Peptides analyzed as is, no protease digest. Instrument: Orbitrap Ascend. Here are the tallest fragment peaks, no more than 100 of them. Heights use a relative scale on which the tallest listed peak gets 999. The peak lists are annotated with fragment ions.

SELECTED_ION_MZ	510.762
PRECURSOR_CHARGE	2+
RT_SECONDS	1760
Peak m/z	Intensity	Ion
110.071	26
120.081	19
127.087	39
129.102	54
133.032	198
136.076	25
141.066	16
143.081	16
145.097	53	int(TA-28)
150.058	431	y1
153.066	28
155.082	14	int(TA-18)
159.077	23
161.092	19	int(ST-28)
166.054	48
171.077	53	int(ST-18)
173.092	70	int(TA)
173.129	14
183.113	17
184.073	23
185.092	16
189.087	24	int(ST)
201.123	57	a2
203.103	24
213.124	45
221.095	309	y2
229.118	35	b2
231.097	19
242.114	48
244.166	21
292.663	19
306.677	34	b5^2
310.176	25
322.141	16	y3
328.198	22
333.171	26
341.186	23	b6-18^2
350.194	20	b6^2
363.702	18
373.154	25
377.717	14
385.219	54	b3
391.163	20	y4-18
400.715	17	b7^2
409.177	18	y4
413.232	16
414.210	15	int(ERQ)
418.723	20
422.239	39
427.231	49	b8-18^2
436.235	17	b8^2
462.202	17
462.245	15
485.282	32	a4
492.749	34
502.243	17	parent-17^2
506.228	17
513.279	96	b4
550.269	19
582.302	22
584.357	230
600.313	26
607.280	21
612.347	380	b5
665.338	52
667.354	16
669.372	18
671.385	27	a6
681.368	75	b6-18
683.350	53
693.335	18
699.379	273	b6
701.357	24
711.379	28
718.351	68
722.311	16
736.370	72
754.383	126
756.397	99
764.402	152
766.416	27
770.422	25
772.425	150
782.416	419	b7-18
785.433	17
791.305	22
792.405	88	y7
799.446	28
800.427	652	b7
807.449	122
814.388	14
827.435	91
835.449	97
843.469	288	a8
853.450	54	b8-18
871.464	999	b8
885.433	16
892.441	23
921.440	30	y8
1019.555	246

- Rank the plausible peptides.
  - VERQVSTAM - 99%

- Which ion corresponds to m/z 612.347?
  That's b5 at m/z 612.347, in other words the first 5 residues (VERQV), charge 1+.

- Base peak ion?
  The peak at m/z 871.464 is the ion b8, which here means the first 8 residues (VERQVSTA), charge 1+.